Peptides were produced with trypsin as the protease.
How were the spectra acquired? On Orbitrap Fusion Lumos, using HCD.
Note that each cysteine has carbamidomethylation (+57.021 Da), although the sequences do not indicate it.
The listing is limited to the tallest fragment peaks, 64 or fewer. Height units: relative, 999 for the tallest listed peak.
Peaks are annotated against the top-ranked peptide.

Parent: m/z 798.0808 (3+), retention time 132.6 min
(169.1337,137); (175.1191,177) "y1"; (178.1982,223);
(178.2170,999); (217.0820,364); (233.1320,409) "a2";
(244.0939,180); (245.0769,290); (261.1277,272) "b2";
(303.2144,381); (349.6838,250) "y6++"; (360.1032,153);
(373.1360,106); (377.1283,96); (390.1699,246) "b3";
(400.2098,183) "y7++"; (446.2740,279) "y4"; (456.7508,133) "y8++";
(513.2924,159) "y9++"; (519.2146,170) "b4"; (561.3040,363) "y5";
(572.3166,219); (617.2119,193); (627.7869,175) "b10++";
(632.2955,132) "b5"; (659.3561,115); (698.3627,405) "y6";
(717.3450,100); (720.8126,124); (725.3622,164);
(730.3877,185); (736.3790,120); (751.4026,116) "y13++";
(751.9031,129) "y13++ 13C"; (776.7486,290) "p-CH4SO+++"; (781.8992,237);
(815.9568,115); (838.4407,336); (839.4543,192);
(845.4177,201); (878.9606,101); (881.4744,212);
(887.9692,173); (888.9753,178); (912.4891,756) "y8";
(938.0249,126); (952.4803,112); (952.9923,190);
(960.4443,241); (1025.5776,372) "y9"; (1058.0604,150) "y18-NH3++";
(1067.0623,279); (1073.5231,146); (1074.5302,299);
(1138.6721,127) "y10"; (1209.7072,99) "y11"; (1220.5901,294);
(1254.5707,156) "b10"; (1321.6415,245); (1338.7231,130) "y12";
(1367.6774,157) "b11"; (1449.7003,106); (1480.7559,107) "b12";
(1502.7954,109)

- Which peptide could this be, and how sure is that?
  {"M[Oxidation]LEEIMKYEALILTHDASIR": 0.99}
Probable second peptide in the scan: DEDQEVLLQTFLDDASPGDKR [z=3] - b2 245.0769, y2 303.2144, b3 360.1032, y5 572.3166, y7 730.3877, y8 845.4177, y9 960.4443, y10 1073.5231, y11 1220.5901, y12 1321.6415, y13 1449.7003